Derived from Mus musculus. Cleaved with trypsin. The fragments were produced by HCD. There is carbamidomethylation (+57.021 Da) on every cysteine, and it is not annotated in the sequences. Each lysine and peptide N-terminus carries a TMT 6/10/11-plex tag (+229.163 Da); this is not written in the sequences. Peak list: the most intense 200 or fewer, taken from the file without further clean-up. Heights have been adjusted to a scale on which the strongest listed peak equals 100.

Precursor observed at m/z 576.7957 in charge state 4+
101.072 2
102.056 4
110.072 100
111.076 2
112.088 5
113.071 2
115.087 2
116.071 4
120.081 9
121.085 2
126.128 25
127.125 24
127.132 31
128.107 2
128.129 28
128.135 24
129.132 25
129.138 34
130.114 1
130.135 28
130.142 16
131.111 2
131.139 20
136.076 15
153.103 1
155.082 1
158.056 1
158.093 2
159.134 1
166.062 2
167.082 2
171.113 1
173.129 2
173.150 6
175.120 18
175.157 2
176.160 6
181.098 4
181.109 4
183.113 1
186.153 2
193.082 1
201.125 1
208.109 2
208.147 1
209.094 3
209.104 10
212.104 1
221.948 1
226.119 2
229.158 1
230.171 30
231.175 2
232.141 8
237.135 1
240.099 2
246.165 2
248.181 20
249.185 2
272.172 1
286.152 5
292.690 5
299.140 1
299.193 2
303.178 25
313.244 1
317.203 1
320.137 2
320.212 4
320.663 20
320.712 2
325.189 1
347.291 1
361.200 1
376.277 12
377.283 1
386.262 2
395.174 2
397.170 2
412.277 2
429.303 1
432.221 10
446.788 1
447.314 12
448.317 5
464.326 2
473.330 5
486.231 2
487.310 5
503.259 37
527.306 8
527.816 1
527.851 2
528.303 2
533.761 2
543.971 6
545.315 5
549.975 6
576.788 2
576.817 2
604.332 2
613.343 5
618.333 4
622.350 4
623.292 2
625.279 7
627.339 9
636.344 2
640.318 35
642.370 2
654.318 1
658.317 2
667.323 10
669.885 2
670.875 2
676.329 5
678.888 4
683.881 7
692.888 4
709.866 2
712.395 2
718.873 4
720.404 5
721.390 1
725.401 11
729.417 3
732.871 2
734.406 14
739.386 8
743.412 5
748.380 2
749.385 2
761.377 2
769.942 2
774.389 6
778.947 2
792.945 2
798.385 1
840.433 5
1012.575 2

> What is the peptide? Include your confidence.
S[Phospho]LDLDRGPSTLTVHAEQR [secure]

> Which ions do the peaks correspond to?
101.07  imm. Q
102.06  imm. E
110.07  imm. H
111.08  imm. H+i
112.09  imm. R-NH3
126.13  tag reporter
127.13  tag reporter
127.13  tag reporter
128.13  tag reporter
128.14  tag reporter
129.13  tag reporter
129.14  tag reporter
130.14  tag reporter
130.14  tag reporter
131.14  tag reporter
155.08  internal-GP
158.09  y1-NH3
173.13  internal-TV-CO
175.12  y1
181.11  internal-HA-CO
183.11  internal-TV-H2O
201.13  internal-TV
209.10  internal-HA
230.17  intact tag
231.18  intact tag+i
237.14  internal-VH
286.15  y2-NH3
303.18  y2
320.66  y5²⁺
397.17  b1
412.28  b2-H3PO4
432.22  y3
486.23  y4-NH3
503.26  y4
527.31  b3-H3PO4
533.76  b7²⁺
623.29  y5-NH3
625.28  b3
627.34  b10-H3PO4²⁺
640.32  y5
667.32  b10-H2O²⁺
676.33  b10²⁺
683.88  b11-H3PO4²⁺
732.87  b11²⁺
734.41  b12-H3PO4²⁺
739.39  y6
774.39  b12-H2O²⁺
840.43  y7

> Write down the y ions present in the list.
y1, y2, y3, y4, y5, y6 and y7.